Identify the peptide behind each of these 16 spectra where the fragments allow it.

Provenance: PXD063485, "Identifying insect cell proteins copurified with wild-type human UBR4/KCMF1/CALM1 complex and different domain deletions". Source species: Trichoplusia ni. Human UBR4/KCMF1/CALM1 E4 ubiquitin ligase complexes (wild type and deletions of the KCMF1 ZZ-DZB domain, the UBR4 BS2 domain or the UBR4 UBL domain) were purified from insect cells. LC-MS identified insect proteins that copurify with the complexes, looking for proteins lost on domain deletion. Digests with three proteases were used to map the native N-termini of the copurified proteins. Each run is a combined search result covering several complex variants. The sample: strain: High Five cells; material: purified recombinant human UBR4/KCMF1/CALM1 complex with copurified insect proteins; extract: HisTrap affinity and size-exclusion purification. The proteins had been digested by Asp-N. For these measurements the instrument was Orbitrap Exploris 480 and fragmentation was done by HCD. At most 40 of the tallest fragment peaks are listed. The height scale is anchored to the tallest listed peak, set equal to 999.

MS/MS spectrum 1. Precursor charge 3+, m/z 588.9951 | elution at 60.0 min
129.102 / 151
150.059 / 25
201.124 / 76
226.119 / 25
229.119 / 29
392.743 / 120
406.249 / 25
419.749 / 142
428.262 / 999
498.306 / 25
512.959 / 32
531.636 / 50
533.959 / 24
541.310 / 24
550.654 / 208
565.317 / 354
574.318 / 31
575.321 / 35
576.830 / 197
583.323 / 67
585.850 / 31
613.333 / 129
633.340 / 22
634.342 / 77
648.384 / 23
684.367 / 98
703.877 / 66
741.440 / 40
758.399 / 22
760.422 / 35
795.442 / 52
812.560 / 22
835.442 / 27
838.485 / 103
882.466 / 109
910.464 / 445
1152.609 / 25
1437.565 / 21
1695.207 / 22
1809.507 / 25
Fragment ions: y8++ = 428.262; y10++ +PE = 541.310; y11++ +A = 576.830; y12++ +D = 634.342; y14+++ +LR = 512.959; y15+++ +L = 550.654; b2 +DL = 229.119; b4 +LR = 498.306; b5 +D = 613.333; b6 +A = 684.367; b8 +PE = 910.464; y7-NH3 = 741.440; y8-NH3 = 838.485; y8-NH3++ = 419.749; y13-NH3++ = 703.877; y14-NH3++ = 760.422; a2 = 201.124; a8 = 882.466; parent-NH3+++ = 583.323
Candidate: DLLRDAPEPGVRVRTA
Match probability: 0.90
Theoretical neutral mass: 1763.9642 Da | Matched intensity: 72% | Bond coverage: 6 of 15 | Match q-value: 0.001 | Residues the ladder does not order: L3-R4, P7-E8, P9-A16

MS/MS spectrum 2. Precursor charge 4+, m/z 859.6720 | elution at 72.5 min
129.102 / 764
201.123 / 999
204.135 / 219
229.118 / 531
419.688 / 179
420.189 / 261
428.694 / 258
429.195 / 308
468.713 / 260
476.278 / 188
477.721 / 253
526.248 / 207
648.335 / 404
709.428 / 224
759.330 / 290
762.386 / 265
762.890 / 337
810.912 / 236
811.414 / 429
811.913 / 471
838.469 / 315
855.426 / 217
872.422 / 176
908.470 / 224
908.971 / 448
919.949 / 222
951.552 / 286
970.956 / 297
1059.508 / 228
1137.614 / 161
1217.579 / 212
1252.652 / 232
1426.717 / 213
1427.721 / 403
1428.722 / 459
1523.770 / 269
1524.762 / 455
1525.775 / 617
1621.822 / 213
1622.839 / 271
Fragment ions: y2 +KG = 204.135; y6 = 709.428; y7 +E = 838.469; y8 +L = 951.552; y8++ = 476.278; y10 +GE = 1137.614; y11 +D = 1252.652; y17++ = 970.956; b2 +DI = 229.118; b15++ = 855.426; b16++ +E = 919.949; a2 = 201.123; internal GELE = 429.195
Candidate: DIANSKTSKYC[Carbamidomethyl]LISQEQDTDGELETKLYKG at M+1
Match probability: 0.90
Theoretical neutral mass: 3433.6559 Da | Matched intensity: 32% | Bond coverage: 10 of 29 | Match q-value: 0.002 | Residues the ladder does not order: D1-I2, A3-I13, S14-Q15, Q17-T19, G21-E22, T25-Y28, K29-G30

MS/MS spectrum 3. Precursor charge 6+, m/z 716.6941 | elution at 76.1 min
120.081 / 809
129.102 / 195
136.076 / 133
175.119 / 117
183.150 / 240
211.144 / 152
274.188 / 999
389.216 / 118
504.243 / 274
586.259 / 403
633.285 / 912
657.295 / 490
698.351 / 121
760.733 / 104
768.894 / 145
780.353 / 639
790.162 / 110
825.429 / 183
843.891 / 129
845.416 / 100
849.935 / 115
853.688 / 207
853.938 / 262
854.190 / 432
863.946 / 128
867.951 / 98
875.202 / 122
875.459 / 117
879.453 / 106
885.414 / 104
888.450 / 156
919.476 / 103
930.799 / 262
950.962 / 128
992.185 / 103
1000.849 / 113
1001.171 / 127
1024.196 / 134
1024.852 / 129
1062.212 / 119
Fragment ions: y1 +R = 175.119; y2 +V = 274.188; y3 +D = 389.216; y4 +D = 504.243; y5 +E = 633.285; y6 +F = 780.353; b5 = 586.259; b6 +A = 657.295; b14++ = 843.891; b16++ +TL = 950.962; b26+++ = 1024.196; b15-H2O++ = 885.414; internal PI-CO = 183.150; internal PI = 211.144; imm(F) = 120.081; imm(Y) = 136.076
Candidate: DRNAEAPQELRYNETLYQQRGKQPIALNNTFEDDVR at M+3
Match probability: 0.85
Theoretical neutral mass: 4291.1006 Da | Matched intensity: 61% | Bond coverage: 11 of 35 | Residues the ladder does not order: D1-E5, P7-E14, T15-L16, Y17-A26, L27-T30

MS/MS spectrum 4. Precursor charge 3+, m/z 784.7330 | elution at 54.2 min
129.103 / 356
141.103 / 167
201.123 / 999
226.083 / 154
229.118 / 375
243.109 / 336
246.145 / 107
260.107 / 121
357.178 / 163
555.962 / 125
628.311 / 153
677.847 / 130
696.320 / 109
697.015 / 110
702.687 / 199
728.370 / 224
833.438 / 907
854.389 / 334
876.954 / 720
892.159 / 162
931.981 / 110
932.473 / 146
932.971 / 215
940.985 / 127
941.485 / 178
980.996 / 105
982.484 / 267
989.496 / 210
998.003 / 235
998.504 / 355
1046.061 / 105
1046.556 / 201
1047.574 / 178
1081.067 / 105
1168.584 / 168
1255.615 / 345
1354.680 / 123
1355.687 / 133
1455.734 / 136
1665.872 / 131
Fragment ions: y7 = 696.320; y9 +AS = 854.389; y10 +K = 982.484; y12 +SV = 1168.584; y13 +S = 1255.615; y13++ = 628.311; y14 +V = 1354.680; y14++ = 677.847; y15 +T = 1455.734; y15++ = 728.370; y17 +PL = 1665.872; y17++ = 833.438; y18++ +S = 876.954; y19++ +Q = 940.985; y20++ +N = 998.003; b2 +DL = 229.118; b3 +Q = 357.178; y1-H2O = 129.103; y19-H2O++ = 931.981; y19-NH3++ = 932.473; y20-NH3++ = 989.496; a2 = 201.123; internal QN = 243.109; y19-NH3++ 13C = 932.971; y19++ 13C = 941.485; y20++ 13C = 998.504; y14 13C = 1355.687
Candidate: DLQNQSPLTVSSVKASSSSSNSK at M+1
Match probability: 0.95
Theoretical neutral mass: 2350.1612 Da | Matched intensity: 81% | Bond coverage: 12 of 22 | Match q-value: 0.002 | Residues the ladder does not order: D1-L2, P7-L8, S12-V13, A15-S16, S17-K23

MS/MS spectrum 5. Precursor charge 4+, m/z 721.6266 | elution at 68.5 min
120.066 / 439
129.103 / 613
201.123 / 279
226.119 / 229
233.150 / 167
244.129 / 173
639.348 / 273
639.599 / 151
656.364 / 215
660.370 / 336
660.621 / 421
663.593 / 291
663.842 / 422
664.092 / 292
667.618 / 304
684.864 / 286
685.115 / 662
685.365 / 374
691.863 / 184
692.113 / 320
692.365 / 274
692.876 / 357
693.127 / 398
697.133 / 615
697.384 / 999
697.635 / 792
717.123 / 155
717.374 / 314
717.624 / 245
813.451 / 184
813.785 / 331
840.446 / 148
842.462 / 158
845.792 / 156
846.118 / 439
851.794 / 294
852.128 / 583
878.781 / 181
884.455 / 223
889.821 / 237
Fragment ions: y1 +T = 120.066; y2 +L = 233.150; y12++ = 717.374; b2 +DK = 244.129; b21+++ = 846.118; b22+++ +D = 884.455; b2-H2O = 226.119; parent-H3PO4++++ = 697.133; parent-H2O++++ = 717.123; parent-H3PO4++++ 13C = 697.384; parent-H3PO4++++ 13C2 = 697.635
Candidate: DKENKIKRAS[Phospho]SLEELSRTKIEDLT
Match probability: 0.25
Could also be: DKENKIKRASS[Phospho]LEELSRTKIEDLT - 0.20

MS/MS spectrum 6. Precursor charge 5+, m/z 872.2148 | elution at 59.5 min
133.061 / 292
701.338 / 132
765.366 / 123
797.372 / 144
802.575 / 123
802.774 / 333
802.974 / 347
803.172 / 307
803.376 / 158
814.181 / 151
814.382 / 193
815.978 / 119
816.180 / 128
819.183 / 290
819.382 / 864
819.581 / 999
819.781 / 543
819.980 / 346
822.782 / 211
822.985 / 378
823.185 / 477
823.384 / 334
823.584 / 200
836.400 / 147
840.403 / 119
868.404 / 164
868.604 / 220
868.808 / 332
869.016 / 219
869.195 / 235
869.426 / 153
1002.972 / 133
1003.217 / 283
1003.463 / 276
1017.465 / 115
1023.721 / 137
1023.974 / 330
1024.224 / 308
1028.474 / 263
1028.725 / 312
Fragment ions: y1 +N = 133.061; b12++ = 701.338; b13++ +Q = 765.366; parent-NH3^5 = 868.404; parent-NH3^5 13C = 868.604; parent-NH3^5 13C2 = 868.808; parent-NH3^5 13C3 = 869.016
Candidate: DC[Carbamidomethyl]HGRGLKVSYQQIAPHMTRQFQSRC[Carbamidomethyl]PTC[Carbamidomethyl]HGQGETIN at M+2
Match probability: 0.55

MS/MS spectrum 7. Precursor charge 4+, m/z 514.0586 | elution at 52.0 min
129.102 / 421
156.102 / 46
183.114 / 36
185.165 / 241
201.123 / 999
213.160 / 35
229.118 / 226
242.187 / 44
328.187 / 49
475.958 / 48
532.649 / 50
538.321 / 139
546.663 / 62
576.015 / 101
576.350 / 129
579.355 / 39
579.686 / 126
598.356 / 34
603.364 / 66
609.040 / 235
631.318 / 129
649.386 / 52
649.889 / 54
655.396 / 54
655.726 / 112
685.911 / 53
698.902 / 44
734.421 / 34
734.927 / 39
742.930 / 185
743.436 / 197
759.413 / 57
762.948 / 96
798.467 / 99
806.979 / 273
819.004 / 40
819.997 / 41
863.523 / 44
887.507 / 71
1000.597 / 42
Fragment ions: y6 = 631.318; y7 +K = 759.413; y8 +K = 887.507; y9 +I = 1000.597; y12++ +LEK = 685.911; y13++ +N = 742.930; y14++ +K = 806.979; y14+++ = 538.321; y15++ +I = 863.523; y15+++ = 576.015; y16+++ +V = 609.040; b2 +DI = 229.118; b3 +V = 328.187; b17+++ = 655.396; y13-NH3++ = 734.421; y14-NH3++ = 798.467; a2 = 201.123; internal IV-CO = 185.165; internal IV = 213.160; internal IK = 242.187; y15+++ 13C = 576.350; b17+++ 13C = 655.726; y13-NH3++ 13C = 734.927; y13++ 13C = 743.436
Candidate: DIVIKNLEKIKKPRSSNA
Match probability: 0.99
Theoretical neutral mass: 2052.2055 Da | Matched intensity: 74% | Bond coverage: 10 of 17 | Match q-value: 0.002 | Residues the ladder does not order: D1-I2, L7-K9, P13-N17

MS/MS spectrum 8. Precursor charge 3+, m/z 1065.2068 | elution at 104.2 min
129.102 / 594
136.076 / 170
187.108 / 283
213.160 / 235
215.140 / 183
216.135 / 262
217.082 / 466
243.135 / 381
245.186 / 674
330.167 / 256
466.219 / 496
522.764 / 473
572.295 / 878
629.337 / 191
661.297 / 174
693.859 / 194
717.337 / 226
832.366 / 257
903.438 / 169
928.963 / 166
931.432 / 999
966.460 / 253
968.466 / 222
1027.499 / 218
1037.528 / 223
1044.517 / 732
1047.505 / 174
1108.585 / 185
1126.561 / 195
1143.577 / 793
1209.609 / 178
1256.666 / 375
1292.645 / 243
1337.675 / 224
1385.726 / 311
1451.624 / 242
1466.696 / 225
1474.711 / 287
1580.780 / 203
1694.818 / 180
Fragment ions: y2 +IL = 245.186; y10 = 1108.585; y11 +T = 1209.609; y12 +Q = 1337.675; y13 +E = 1466.696; y14 +N = 1580.780; y15 +N = 1694.818; b6 = 661.297; b8 +GN = 832.366; b9 +V = 931.432; b9++ = 466.219; b10 +I = 1044.517; b10++ = 522.764; b11 +V = 1143.577; b11++ = 572.295; b12 +L = 1256.666; b13 +E = 1385.726; b27++ = 1474.711; b10-NH3 = 1027.499; b11-NH3 = 1126.561; b24-NH3++ = 1292.645; a2 = 187.108; a9 = 903.438; internal VI = 213.160; internal LE-CO = 215.140; internal SK = 216.135; internal SE = 217.082; internal LE = 243.135; internal SEI = 330.167
Candidate: DVSKC[Carbamidomethyl]AGNVIVLELNNEQTGRTTTMSEIL at M+1
Match probability: 0.98
Theoretical neutral mass: 3191.5802 Da | Matched intensity: 80% | Bond coverage: 14 of 28 | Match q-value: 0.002 | Residues the ladder does not order: D1-A6, G7-N8, G20-E27

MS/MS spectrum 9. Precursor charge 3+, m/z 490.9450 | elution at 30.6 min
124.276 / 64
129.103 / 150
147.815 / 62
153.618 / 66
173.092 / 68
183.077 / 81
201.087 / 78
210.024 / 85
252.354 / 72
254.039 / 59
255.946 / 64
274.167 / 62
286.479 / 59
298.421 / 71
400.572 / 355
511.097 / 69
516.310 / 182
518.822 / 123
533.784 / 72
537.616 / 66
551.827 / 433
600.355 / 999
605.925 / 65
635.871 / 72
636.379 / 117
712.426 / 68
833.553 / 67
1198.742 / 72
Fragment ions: y8++ = 516.310; y9++ +A = 551.827; y10++ +P = 600.355; y10+++ = 400.572; y11++ +A = 635.871; b2 +EA = 201.087; b2-H2O = 183.077; b12-H2O++ = 636.379; a2 = 173.092
Candidate: EAAPAQPLKRRAY
Match probability: 0.90
Theoretical neutral mass: 1469.8103 Da | Matched intensity: 63% | Bond coverage: 4 of 12 | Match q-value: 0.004 | Residues the ladder does not order: E1-A2, Q6-Y13

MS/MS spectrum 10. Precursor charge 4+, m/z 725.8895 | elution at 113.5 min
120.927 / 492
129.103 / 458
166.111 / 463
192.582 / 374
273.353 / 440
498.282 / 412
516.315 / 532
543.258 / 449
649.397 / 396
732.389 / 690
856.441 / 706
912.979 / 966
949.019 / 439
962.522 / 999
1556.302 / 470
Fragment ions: y4 = 516.315; y6 +ES = 732.389; b10++ = 543.258; b16++ = 856.441; b17++ +I = 912.979; b18++ +V = 962.522; y17-NH3++ = 949.019; internal RNNI = 498.282
Candidate: DGQRNNIGMVVIRGNSIVMLESLDRI at M+1
Match probability: 0.60

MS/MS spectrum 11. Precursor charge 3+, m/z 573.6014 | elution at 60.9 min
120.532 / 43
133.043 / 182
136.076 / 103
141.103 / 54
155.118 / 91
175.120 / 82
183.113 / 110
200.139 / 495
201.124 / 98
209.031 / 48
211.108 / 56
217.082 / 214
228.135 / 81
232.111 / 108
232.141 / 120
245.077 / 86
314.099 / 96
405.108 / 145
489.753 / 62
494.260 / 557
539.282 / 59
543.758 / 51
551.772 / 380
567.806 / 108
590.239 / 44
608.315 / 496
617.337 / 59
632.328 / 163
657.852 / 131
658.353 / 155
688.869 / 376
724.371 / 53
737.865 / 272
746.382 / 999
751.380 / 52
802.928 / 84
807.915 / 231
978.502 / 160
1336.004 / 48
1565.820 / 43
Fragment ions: y1 +R = 175.120; y2 +G = 232.141; y8++ = 494.260; y9++ +N[Deamidated] = 551.772; y10++ +I = 608.315; y11++ +V = 657.852; y12++ +C[Carbamidomethyl] = 737.865; b2 +DE = 245.077; b3 +C[Carbamidomethyl] = 405.108; a2 = 217.082; imm(C(cam)) = 133.043; y11++ 13C = 658.353
Candidate: DEC[Carbamidomethyl]VIN[Deamidated]GQRVWEGR
Match probability: 0.99
Theoretical neutral mass: 1717.7842 Da | Matched intensity: 41% | Bond coverage: 7 of 13 | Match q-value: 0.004 | Residues the ladder does not order: D1-E2, G7-E12

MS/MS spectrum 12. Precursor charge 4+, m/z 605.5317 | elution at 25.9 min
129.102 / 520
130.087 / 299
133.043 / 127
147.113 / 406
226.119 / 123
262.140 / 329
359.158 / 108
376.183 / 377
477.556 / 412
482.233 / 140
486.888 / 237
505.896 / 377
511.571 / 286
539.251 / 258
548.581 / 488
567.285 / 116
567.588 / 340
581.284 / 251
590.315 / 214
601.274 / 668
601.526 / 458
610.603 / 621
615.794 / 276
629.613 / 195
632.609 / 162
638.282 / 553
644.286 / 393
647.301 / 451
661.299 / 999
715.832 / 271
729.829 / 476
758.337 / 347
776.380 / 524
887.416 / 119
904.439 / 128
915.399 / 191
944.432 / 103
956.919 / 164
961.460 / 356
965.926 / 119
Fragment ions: y1 +K = 147.113; y2 +D = 262.140; y3 +N = 376.183; y5 +TI = 590.315; y7 +GE = 776.380; y8 +Q = 904.439; y9 +G = 961.460; b7++ = 482.233; b9++ +PT = 581.284; b10++ +C[Carbamidomethyl] = 661.299; b11++ +H = 729.829; b11+++ = 486.888; b12++ +G = 758.337; b12+++ = 505.896; b13+++ +Q = 548.581; b14+++ +G = 567.588; b15++ +E = 915.399; b15+++ = 610.603; b16++ +T = 965.926; b16+++ = 644.286; y1-H2O = 129.102; y1-NH3 = 130.087; y3-NH3 = 359.158; y8-NH3 = 887.416; y9-NH3 = 944.432; b16-H2O++ = 956.919; parent-NH3++++ = 601.274; imm(C(cam)) = 133.043; parent-NH3++++ 13C = 601.526
Candidate: RQFQSRC[Carbamidomethyl]PTC[Carbamidomethyl]HGQGETINDK
Match probability: 0.99
Theoretical neutral mass: 2418.0917 Da | Matched intensity: 76% | Bond coverage: 12 of 19 | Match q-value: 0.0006 | Residues the ladder does not order: R1-C7, P8-T9

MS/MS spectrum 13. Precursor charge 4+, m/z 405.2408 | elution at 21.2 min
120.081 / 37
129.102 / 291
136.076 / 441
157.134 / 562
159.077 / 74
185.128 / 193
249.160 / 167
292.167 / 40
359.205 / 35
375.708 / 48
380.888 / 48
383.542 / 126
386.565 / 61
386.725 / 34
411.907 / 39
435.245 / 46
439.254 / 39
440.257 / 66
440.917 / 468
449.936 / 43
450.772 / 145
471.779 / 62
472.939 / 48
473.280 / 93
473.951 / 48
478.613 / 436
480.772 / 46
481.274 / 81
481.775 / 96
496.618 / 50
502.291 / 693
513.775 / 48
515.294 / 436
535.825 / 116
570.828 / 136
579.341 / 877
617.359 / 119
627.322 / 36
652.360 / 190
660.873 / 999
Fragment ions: y3 +PRS = 359.205; y6++ +KER = 386.725; y7++ +K = 450.772; y8++ +E = 515.294; y9++ +K = 579.341; y9+++ = 386.565; y10++ +Y = 660.873; y10+++ = 440.917; y11+++ +L = 478.613; y12+++ +A = 502.291; b2 +LA = 185.128; y5-NH3 = 627.322; y9-NH3++ = 570.828; y10-NH3++ = 652.360; a2 = 157.134; internal YK = 292.167; imm(Y) = 136.076
Candidate: LALYKEKKERPRS
Match probability: 0.99
Theoretical neutral mass: 1616.9362 Da | Matched intensity: 76% | Bond coverage: 8 of 12 | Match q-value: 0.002 | Residues the ladder does not order: K8-R10, P11-S13

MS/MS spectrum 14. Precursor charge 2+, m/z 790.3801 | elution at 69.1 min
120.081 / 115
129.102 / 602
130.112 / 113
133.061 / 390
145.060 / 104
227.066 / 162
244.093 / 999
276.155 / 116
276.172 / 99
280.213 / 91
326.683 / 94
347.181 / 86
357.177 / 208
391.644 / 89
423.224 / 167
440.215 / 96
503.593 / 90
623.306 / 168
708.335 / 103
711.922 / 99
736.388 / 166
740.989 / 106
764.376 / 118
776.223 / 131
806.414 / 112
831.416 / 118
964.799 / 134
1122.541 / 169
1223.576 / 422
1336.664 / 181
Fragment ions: y2 +KE = 276.155; y3 +F = 423.224; y5 +AE = 623.306; y6 +I = 736.388; y9 +EEQ = 1122.541; y10 +T = 1223.576; y11 +L = 1336.664; b2 +DQ = 244.093; b3 +L = 357.177; b2-NH3 = 227.066; b4-H2O = 440.215; b12-NH3++ = 708.335; internal FK = 276.172; imm(F) = 120.081
Candidate: DQLTEEQIAEFKE
Match probability: 0.99
Theoretical neutral mass: 1578.7413 Da | Matched intensity: 56% | Bond coverage: 7 of 12 | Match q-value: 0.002 | Residues the ladder does not order: D1-Q2, E5-Q7, A9-E10, K12-E13

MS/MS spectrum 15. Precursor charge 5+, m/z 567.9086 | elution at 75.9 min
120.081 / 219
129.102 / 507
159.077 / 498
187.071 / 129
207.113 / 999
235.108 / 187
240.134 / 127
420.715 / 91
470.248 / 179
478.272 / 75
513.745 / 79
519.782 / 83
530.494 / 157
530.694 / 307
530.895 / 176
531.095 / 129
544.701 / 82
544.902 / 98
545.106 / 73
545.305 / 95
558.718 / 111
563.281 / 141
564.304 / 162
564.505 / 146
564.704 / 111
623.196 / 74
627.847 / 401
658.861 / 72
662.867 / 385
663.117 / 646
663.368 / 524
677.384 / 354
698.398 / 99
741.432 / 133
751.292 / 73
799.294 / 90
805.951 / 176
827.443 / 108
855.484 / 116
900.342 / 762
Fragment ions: y5 = 698.398; y6 +E = 827.443; y7++ +K = 478.272; y10++ +AVE = 627.847; y11++ +V = 677.384; y12++ +K = 741.432; y13++ +E = 805.951; y14++ +V = 855.484; y22^5 = 530.494; y23^5 +A = 544.701; b2 +DA = 187.071; b9++ = 513.745; b10++ +V = 563.281; a2 = 159.077; parent-NH3^5 = 564.304; imm(F) = 120.081; y22^5 13C = 530.694; y22^5 13C2 = 530.895; y22^5 13C3 = 531.095; y23^5 13C = 544.902; y23^5 13C2 = 545.106; y23^5 13C3 = 545.305; parent-NH3^5 13C = 564.505; parent-NH3^5 13C2 = 564.704
Candidate: DAPKRDVDEVVEKVAVEKEKRTFF at M+1
Match probability: 0.90
Theoretical neutral mass: 2833.4974 Da | Matched intensity: 45% | Bond coverage: 11 of 23 | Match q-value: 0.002 | Residues the ladder does not order: P3-E9, A15-E17, K20-F24

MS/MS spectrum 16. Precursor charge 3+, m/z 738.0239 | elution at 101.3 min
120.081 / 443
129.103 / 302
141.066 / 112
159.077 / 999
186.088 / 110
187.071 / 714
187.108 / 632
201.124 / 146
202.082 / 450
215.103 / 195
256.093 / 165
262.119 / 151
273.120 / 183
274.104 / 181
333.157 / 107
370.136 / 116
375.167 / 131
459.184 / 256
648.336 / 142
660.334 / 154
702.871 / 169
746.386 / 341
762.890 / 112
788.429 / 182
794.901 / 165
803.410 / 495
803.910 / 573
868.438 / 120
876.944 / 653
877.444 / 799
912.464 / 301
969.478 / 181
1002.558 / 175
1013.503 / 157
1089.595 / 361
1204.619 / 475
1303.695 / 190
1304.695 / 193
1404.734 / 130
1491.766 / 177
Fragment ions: y6 = 660.334; y7 +K = 788.429; y9 +TL = 1002.558; y10 +S = 1089.595; y11 +D = 1204.619; y12 +V = 1303.695; y13 +T = 1404.734; y13++ = 702.871; y14 +S = 1491.766; y14++ = 746.386; y15++ +N = 803.410; y16++ +F = 876.944; y17++ +A = 912.464; y18++ +N = 969.478; b2 +DA = 187.071; b3 +S = 274.104; b5 +NA = 459.184; y15-NH3++ = 794.901; y16-NH3++ = 868.438; b3-H2O = 256.093; b4-H2O = 370.136; a2 = 159.077; internal NA = 186.088; internal VD-CO = 187.108; internal TV = 201.124; internal SN = 202.082; internal VD = 215.103; internal FN = 262.119; internal ASN = 273.120; internal NAF = 333.157; imm(F) = 120.081; y15++ 13C = 803.910; y16++ 13C = 877.444; y12 13C = 1304.695
Candidate: DASNAFNSTVDSTLKRVEDAA at M+1
Match probability: 0.99
Theoretical neutral mass: 2210.0451 Da | Matched intensity: 92% | Bond coverage: 13 of 20 | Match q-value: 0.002 | Residues the ladder does not order: D1-A2, T13-L14, R16-A21